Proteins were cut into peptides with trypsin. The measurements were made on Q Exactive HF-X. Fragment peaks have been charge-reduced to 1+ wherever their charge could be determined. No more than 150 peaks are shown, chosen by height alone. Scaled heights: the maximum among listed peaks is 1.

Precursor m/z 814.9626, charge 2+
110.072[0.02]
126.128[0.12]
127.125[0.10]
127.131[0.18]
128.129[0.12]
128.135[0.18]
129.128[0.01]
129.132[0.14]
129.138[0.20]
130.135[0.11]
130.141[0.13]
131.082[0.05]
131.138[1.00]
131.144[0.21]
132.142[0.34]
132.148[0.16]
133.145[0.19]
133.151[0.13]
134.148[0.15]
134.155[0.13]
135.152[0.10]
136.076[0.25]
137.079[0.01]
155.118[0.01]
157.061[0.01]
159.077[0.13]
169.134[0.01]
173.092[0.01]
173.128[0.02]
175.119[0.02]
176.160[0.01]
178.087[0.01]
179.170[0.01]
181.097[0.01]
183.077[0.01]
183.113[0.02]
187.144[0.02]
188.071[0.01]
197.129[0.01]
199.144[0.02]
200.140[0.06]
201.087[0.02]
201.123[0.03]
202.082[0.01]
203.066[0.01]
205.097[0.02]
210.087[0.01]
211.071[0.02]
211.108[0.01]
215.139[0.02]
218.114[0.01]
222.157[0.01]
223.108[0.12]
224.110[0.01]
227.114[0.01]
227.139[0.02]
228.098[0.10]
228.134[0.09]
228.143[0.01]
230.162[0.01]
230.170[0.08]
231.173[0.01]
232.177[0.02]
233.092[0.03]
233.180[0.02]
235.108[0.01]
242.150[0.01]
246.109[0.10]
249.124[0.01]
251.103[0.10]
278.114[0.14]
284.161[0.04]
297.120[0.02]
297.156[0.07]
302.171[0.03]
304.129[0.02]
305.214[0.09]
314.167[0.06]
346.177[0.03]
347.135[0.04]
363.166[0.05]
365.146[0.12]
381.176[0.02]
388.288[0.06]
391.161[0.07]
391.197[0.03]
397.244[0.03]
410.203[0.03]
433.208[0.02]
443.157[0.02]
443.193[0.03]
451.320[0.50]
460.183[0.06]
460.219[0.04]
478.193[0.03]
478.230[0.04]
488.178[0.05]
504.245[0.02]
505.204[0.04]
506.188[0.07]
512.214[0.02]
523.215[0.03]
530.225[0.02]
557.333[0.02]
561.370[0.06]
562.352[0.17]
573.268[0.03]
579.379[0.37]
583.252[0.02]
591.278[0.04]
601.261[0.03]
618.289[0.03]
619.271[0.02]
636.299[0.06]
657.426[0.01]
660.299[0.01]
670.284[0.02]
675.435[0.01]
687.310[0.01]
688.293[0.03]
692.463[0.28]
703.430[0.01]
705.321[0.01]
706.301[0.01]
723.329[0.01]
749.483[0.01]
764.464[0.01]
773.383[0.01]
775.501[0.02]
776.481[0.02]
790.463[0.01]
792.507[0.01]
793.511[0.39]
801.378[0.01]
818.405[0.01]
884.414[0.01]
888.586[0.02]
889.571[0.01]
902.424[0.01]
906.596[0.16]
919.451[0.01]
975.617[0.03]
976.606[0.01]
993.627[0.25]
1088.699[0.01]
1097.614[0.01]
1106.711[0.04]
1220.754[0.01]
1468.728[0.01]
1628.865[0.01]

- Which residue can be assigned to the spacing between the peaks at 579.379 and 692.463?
  Gap of 113.084 observed, consistent with residue mass 113.084 for leucine or isoleucine (L/I).

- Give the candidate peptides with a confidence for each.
  SASYNLSLTLQK[+304.2071]
Match probability: 0.99

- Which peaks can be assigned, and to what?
  131.14 reporter ion, 451.32 y1, 793.51 y4, 579.38 y2, 132.14 reporter ion, 692.46 y3, 136.08 Imm-Y, 993.63 y6, 131.14 reporter ion, 129.14 reporter ion, 133.15 reporter ion, 128.14 reporter ion, 127.13 reporter ion, 562.35 y2-NH3, 132.15 reporter ion, 906.60 y5, 134.15 reporter ion, 129.13 reporter ion, 278.11 int YN, 130.14 reporter ion, 159.08 b2, 133.15 reporter ion, 134.16 reporter ion, 223.11 int SY-CO, 365.15 int SYN, 126.13 reporter ion, 128.13 reporter ion, 130.14 reporter ion, 127.13 reporter ion, 246.11 b3, 251.10 int SY, 135.15 reporter ion, 228.10 b3-H2O, 228.13 int NL, 305.21 intact tag, 391.16 b4-H2O, 506.19 b5-NH3, 200.14 int NL-CO, 636.30 b6, 561.37 y2-H2O, 478.23 int SYNL, 1106.71 y7, 505.20 b5-H2O, 347.14 int SYN-H2O, 284.16 int SLT-H2O, 201.12 int LS, 618.29 b6-H2O, 233.09 int SY-H2O, 302.17 int SLT, 523.22 b5, 391.20 int YNL, 975.62 y6-H2O, 215.14 int LT, 619.27 b6-NH3, 173.13 int LS-CO, 775.50 y4-H2O, 187.14 int LT-CO, 776.48 y4-NH3, 183.11 int LS-H2O, 888.59 y5-H2O, 976.61 y6-NH3, 705.32 b7-H2O, 706.30 b7-NH3, 1220.75 y8, 197.13 int LT-H2O, 137.08 Imm-Y M+1, 889.57 y5-NH3, 1088.70 y7-H2O, 218.11 a3, 723.33 b7, 675.44 y3-NH3, 242.15 int LQ, 919.45 b9-H2O, 129.13 reporter ion, 818.41 b8-H2O, 224.11 int SY-CO M+1